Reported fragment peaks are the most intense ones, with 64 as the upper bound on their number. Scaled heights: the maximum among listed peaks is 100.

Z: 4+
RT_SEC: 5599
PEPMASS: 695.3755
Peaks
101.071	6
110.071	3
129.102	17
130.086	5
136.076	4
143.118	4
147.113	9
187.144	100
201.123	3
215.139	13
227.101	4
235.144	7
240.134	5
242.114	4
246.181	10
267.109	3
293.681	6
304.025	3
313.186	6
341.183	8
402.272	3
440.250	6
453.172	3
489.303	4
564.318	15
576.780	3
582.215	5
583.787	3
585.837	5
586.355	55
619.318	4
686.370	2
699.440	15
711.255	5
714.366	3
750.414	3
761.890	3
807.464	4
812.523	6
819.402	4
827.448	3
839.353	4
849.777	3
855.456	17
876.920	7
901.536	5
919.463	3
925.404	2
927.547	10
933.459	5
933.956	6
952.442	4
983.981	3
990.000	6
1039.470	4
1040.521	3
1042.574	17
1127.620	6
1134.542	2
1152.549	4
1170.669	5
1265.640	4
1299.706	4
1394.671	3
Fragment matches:
y1+ +K 147.113
y2+ +V 246.181
y4+ +GV 402.272
y5+ +S 489.303
y6+ +P 586.355
y6++ 293.681
y7+ +L 699.440
y8+ +I 812.523
y9+ +D 927.547
y10+ +D 1042.574
y11+ +K 1170.669
y11++ 585.837
y12+ +E 1299.706
y20+++ 750.414
y23+++ +GEE 855.456
b2+ +TL 215.139
b10++ 583.787
b17++ 983.981
b18++ +I 1040.521
y1-H2O+ 129.102
y1-NH3+ 130.086
a2+ 187.144
int LS 201.123
int PSG 242.114
int EH 267.109
int PSGV 341.183
int PSGVV 440.250
int GEEH 453.172
Imm-H 110.071
Proposed sequence: TLGEEHEEKLSILEKDDILPSGVVK (confidence 0.99)
Modified residues: none
Elemental formula: C122H204N30O43
Share of listed intensity explained: 69%
Bonds covered: 14 of 24
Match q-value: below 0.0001
Source protein: Multifunctional fusion protein (rpoB, A0ABN0B7Z4)
Taxon: Helicobacter cinaedi
Measured neutral mass: 2777.473 Da

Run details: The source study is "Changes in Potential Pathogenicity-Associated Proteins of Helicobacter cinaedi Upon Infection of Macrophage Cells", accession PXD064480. organism=Helicobacter cinaedi CCUG 18818 = ATCC BAA-847. Sample details: strain: ATCC BAA-847. The protein sample was treated with trypsin for digestion. Run on Q Exactive HF.